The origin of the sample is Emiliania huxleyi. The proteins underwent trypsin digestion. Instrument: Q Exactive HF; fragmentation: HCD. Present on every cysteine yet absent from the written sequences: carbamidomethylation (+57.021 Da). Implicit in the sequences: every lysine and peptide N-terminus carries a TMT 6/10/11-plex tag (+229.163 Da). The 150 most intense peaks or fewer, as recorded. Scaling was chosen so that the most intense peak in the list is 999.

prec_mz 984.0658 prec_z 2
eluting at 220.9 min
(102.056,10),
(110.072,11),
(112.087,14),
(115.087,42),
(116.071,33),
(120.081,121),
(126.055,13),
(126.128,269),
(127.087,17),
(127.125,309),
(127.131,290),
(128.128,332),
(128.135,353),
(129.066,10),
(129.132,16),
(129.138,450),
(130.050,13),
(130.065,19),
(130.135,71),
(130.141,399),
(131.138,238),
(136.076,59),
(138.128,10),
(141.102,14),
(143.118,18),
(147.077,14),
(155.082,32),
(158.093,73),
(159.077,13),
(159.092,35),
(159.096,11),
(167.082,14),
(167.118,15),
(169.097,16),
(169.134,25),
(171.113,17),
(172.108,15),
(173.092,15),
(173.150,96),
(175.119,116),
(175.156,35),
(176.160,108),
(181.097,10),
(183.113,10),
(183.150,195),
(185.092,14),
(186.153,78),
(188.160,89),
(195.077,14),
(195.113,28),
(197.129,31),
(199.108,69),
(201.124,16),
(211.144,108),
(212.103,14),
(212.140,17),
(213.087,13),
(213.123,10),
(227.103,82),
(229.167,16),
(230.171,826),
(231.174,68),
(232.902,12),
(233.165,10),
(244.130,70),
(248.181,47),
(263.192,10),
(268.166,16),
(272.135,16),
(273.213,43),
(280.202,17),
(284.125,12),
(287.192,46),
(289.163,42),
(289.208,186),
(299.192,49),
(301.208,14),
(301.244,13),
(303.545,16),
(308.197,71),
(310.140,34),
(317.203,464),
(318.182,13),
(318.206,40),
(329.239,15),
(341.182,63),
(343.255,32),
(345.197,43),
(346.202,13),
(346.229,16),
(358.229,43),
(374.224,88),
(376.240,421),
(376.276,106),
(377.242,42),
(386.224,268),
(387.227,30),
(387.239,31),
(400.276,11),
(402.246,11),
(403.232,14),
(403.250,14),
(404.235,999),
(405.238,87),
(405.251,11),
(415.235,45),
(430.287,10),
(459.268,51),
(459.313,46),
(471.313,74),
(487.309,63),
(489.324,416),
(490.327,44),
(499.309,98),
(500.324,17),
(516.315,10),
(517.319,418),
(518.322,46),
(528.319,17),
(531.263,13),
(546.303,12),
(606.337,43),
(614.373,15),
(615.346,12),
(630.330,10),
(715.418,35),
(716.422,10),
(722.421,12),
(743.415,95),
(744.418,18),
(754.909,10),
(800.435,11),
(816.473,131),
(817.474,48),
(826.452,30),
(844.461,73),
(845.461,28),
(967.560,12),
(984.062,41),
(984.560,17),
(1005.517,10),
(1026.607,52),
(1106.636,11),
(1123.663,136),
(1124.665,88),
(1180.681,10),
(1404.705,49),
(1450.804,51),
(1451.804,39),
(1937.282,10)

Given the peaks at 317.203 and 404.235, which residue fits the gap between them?
The spacing comes out at 87.032. That corresponds to serine (S), residue mass 87.032.

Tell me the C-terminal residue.
Arginine, written R.

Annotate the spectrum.
- 175.119: y1 +R
- 289.163: y3 +GG
- 402.246: y4 +I
- 459.268: y5 +G
- 606.337: y6 +F
- 816.473: y8 +PL
- 1026.607: y10 +PL
- 1123.663: y11 +P
- 1450.804: y14 +PET
- 317.203: b1 +S
- 404.235: b2 +S
- 517.319: b3 +L
- 614.373: b4 +P
- 743.415: b5 +E
- 844.461: b6 +T
- 158.093: y1-NH3
- 272.135: y3-NH3
- 1106.636: y11-NH3
- 386.224: b2-H2O
- 499.309: b3-H2O
- 826.452: b6-H2O
- 289.208: a1
- 376.240: a2
- 489.324: a3
- 715.418: a5
- 984.062: p(2+)
- 143.118: int. GI-CO
- 167.118: int. PP-CO
- 171.113: int. GI
- 181.097: int. TP-H2O
- 183.113: int. SL-H2O
- 183.150: int. LP-CO
- 195.113: int. PP
- 199.108: int. TP
- 201.124: int. SL
- 211.144: int. LP
- 227.103: int. PE
- 308.197: int. PPL
- 318.182: int. LFG
- 405.251: int. PPLP
- 415.235: int. PLFG
- 528.319: int. PLFGI
- 102.056: immonium E
- 112.087: immonium R-NH3
- 120.081: immonium F
- 230.171: whole tag
- 126.128: reporter ion
- 127.125: reporter ion
- 127.131: reporter ion
- 128.128: reporter ion
- 128.135: reporter ion
- 129.132: reporter ion
- 129.138: reporter ion
- 130.135: reporter ion
- 130.141: reporter ion
- 131.138: reporter ion
- 159.096: y1-NH3 13C
- 231.174: whole tag 13C
- 318.206: b1 13C
- 377.242: a2 13C
- 387.227: b2-H2O 13C
- 405.238: b2 13C
- 490.327: a3 13C
- 518.322: b3 13C
- 716.422: a5 13C
- 744.418: b5 13C
- 817.474: y8 13C
- 845.461: b6 13C
- 984.560: p(2+) 13C
- 1124.665: y11 13C
- 1451.804: y14 13C

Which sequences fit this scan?
SSLPETPPLPLFGIGGR
Estimated confidence: very high, 99%
Next best: -

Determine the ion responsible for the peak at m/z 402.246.
For m/z 402.246, the assignment is y4: the last 4 residues (IGGR), charge 1+.

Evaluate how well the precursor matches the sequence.
theoretical_mz=984.0618; error=+4.1 ppm.